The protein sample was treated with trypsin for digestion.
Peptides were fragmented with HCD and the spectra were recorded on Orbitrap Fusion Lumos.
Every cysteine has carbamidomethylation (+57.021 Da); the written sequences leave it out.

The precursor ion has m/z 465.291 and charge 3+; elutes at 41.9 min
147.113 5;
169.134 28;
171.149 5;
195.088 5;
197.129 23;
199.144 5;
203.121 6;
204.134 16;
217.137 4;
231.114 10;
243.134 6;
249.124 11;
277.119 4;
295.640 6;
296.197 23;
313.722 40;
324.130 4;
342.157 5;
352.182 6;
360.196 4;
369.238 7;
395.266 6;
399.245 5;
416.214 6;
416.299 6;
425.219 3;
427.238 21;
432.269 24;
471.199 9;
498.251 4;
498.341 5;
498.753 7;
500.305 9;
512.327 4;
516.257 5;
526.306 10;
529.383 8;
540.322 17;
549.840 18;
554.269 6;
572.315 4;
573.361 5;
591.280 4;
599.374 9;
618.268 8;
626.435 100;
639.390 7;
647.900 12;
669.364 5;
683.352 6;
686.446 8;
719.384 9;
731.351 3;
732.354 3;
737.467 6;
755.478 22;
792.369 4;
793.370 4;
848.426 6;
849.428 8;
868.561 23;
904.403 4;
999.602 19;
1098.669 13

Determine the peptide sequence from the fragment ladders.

With a charge of 3+, the precursor at m/z 465.291 amounts to 1392.851 Da as a neutral molecule.

Reading from the C-terminal end, the y series starts at water plus a proton (19.018):
y1 147.113: +128.095 = K
y3 416.299: +269.186 = a gap that fits L/I + R (order open)
y4 529.383: +113.084 = L/I
y5 626.435: +97.052 = P
y6 755.478: +129.043 = E
y7 868.561: +113.083 = L/I
y8 999.602: +131.041 = M
y9 1098.669: +99.067 = V
Beyond the last y ion, up to the whole peptide (MH+): 295.19 = residues left unassigned

The b series goes from the N-terminus, and its starting value is a proton (1.007):
b2 197.129: +196.122 = a gap that fits P + V (order open)
b3 296.197: +99.068 = V
b4 395.266: +99.069 = V
b5 526.306: +131.040 = M
b6 639.390: +113.084 = L/I

These steps get as far as <gap 196.122>VVMLEPL<gap 269.186>K, leaving the gaps open. L is written for L/I.

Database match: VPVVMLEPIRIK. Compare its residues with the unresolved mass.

VP weighs 196.121, for the gap of 196.122.
RI weighs 269.185, for the gap of 269.186.
Whole peptide: calculated 1392.853 Da, measured 1392.851.

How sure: confident, 99%
Fragment annotation: y1 (147.113) | a2 (169.134) | internal-VV-CO (171.149) | b2 (197.129) | internal-VV (199.144) | internal-VM-CO (203.121) | internal-VM (231.114) | internal-LE (243.134) | b3 (296.197) | y5^2 (313.722) | y6-H2O^2 (369.238) | b4 (395.266) | y3 (416.299) | internal-PVVM (427.238) | y11^3 (432.269) | y8^2 (500.305) | b5 (526.306) | y4 (529.383) | internal-PVVML (540.322) | y9^2 (549.840) | y10^2 (599.374) | y5 (626.435) | b6 (639.390) | y11^2 (647.900) | internal-PVVMLE (669.364) | y6-H2O (737.467) | y6 (755.478) | y7 (868.561) | y8 (999.602) | y9 (1098.669)